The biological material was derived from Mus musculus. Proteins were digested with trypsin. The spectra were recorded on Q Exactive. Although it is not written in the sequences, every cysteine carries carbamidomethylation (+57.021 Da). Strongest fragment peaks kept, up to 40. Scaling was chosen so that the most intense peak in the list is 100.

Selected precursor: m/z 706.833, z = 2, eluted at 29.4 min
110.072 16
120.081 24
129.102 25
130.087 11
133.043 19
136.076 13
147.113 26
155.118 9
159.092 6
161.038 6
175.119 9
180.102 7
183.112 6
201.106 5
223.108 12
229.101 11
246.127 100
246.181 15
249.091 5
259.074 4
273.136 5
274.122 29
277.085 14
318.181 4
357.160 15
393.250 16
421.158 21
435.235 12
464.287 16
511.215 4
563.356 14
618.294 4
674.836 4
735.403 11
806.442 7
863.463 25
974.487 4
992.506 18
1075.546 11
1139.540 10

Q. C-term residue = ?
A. Residue: lysine (K).

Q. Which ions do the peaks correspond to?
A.
- imm(F), 120.081
- y1-H2O, 129.102
- y1-NH3, 130.087
- a1, 133.043
- y1, 147.113
- a2, 246.127
- y2, 246.181
- int M(ox)E-CO, 249.091
- int M(ox)E-H2O, 259.074
- b2, 274.122
- int M(ox)E, 277.085
- int VAF, 318.181
- b3-CH4SO, 357.160
- y3, 393.250
- b3, 421.158
- y4, 464.287
- y5, 563.356
- precursor-CH4SO²⁺, 674.836
- y7, 735.403
- y8, 806.442
- y9, 863.463
- y10-H2O, 974.487
- y10, 992.506
- y11-CH4SO, 1075.546
- y11, 1139.540

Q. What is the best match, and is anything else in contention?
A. CLM(ox)EGAGDVAFVK
Posterior probability: 99%

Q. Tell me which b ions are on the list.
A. b2 and b3.

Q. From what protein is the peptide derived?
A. Serotransferrin (TF, Q29443, Bos taurus), residues 217 to 229.

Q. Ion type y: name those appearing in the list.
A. y1, y2, y3, y4, y5, y7, y8, y9, y10 and y11.